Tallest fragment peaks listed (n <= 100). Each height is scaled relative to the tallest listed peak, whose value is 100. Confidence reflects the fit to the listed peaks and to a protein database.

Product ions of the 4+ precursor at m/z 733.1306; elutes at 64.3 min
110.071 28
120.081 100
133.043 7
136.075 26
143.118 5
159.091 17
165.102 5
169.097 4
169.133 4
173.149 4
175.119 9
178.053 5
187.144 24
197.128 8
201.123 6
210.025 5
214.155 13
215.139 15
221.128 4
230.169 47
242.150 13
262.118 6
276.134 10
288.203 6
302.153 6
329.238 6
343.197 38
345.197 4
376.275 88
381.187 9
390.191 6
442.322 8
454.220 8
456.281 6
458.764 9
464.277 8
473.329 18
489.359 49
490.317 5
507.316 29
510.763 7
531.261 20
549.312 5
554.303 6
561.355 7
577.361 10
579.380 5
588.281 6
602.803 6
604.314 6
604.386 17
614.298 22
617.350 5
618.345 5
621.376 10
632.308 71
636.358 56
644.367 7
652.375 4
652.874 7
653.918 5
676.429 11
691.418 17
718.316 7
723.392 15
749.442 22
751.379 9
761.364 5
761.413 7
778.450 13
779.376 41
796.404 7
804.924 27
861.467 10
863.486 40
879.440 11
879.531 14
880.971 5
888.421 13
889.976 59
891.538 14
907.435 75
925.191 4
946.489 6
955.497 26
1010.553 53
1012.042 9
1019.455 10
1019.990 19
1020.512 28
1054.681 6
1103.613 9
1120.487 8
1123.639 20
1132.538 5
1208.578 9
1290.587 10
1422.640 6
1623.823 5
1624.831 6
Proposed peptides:
1. (+229.16)-DGETFQLMGLYGREPDLSSDIK(+229.16) (0.99)
Mods: a TMT 6/10/11-plex tag on the N-terminus and a TMT 6/10/11-plex tag on K22; Formula: C123[13C]8H207N29[15N]2O42S; Monoisotopic mass: 2928.4945 Da; Mass error: -0.4 ppm; Explained intensity: 56%; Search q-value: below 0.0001; Residues the ladder does not order: G2-E3, G12-E14, P15-D16
Assigned peaks: 120.081: imm(F), 376.275: y1, 907.435: b6, 632.308: b4, 889.976: y14^2, 489.359: y2, 230.169: whole tag, 779.376: b5, 1020.512: b7, 804.924: y12^2, 136.075: imm(Y), 955.497: y15^2, 614.298: b4-H2O, 531.261: b3, 1019.990: b16^2, 691.418: y4, 604.386: y3, 723.392: y11^2, 891.538: y6, 214.155: int QL-CO, 778.450: y5, 242.150: int QL, 879.440: a6, 861.467: y13^2, 276.134: int FQ, 751.379: a5, 1012.042: y16^2, 1103.613: y8, 1208.578: b9, 796.404: y12-NH3^2, 201.123: int LS, 604.314: a4, 946.489: y15-H2O^2, 302.153: int LMG, 880.971: y14-H2O^2, 761.364: b5-H2O, 345.197: b1

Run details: Taxon: Mus musculus. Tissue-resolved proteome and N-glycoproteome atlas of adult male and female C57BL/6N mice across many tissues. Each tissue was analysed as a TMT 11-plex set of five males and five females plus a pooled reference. Recorded for this sample: strain: C57BL/6N; sex: male and female mixed in TMT set. Digestion enzyme: trypsin. Peptides were fragmented with HCD and the spectra were recorded on Orbitrap Exploris 240.